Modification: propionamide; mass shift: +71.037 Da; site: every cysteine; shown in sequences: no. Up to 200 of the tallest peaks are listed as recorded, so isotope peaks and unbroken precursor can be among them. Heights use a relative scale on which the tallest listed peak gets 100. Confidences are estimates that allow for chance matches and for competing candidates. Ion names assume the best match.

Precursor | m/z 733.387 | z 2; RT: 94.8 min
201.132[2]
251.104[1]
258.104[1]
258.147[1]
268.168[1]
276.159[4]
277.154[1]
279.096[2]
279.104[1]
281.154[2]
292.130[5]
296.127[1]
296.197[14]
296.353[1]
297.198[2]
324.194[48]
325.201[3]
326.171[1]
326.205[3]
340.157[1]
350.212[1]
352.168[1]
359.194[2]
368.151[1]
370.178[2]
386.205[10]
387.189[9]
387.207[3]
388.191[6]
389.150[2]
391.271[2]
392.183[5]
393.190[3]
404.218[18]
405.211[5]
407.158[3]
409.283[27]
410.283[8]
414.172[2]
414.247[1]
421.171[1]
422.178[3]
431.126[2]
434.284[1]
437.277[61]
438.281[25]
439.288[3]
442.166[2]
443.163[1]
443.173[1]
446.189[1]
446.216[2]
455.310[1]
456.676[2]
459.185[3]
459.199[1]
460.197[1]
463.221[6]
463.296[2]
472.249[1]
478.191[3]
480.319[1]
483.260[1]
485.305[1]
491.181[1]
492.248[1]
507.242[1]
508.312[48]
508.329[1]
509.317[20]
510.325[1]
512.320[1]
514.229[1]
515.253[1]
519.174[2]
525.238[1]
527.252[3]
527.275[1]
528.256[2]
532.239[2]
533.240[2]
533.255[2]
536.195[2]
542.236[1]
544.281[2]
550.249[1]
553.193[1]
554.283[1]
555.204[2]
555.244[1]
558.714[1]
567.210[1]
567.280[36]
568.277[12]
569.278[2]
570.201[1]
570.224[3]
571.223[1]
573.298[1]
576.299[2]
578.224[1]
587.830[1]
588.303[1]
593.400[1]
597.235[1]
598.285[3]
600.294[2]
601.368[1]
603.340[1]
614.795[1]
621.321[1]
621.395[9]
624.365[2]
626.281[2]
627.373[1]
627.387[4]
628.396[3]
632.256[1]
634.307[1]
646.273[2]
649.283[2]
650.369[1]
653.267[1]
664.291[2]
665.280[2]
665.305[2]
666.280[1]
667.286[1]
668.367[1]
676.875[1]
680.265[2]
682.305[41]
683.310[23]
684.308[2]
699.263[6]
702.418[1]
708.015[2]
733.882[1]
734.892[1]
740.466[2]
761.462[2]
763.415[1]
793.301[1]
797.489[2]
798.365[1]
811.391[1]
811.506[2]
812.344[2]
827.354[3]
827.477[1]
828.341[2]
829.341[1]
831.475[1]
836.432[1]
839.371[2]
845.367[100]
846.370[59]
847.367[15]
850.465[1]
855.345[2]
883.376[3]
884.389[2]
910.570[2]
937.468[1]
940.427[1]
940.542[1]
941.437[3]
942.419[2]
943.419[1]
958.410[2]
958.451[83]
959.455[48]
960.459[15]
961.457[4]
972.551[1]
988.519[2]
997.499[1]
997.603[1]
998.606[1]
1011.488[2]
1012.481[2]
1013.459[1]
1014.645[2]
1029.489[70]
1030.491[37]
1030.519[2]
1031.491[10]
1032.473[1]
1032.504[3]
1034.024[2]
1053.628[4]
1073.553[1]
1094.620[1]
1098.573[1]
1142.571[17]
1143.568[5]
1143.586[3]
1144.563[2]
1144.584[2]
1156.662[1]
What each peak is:
276.159	y2 +EK
404.218	y3 +Q
567.280	y4 +Y
682.305	y5 +D
845.367	y6 +Y
958.451	y7 +L
1029.489	y8 +A
515.253	y8^2+
1142.571	y9 +L
621.321	y10^2+ +V
324.194	b3 +(pyro)-ELV
437.277	b4 +L
508.312	b5 +A
621.395	b6 +L
258.147	y2-H2O
386.205	y3-H2O
387.189	y3-NH3
550.249	y4-NH3
664.291	y5-H2O
665.280	y5-NH3
827.354	y6-H2O
828.341	y6-NH3
940.427	y7-H2O
941.437	y7-NH3
1011.488	y8-H2O
1012.481	y8-NH3
296.197	a3
409.283	a4
480.319	a5
593.400	a6
251.104	int YD-CO
277.154	int LY
279.096	int YD
292.130	int YQ
392.183	int LYD
407.158	int DYQ
421.171	int YQE
463.221	int ALYD
536.195	int DYQE
555.244	int LYDY
570.224	int YDYQ
297.198	a3 isotope
325.201	b3 isotope
387.207	y3-H2O isotope
410.283	a4 isotope
438.281	b4 isotope
439.288	b4 2nd isotope
509.317	b5 isotope
510.325	b5 2nd isotope
571.223	int YDYQ isotope
666.280	y5-NH3 isotope
683.310	y5 isotope
684.308	y5 2nd isotope
829.341	y6-NH3 isotope
846.370	y6 isotope
847.367	y6 2nd isotope
959.455	y7 isotope
960.459	y7 2nd isotope
961.457	y7 3rd isotope
1030.491	y8 isotope
1031.491	y8 2nd isotope
1143.568	y9 isotope
1144.563	y9 2nd isotope
Likeliest peptide: (pyro)-ELVLALYDYQEK - 0.75

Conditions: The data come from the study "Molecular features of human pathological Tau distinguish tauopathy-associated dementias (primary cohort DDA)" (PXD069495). The sample under study is from Homo sapiens. Protein cleavage by trypsin. The mass spectrometer used for acquisition was timsTOF Pro.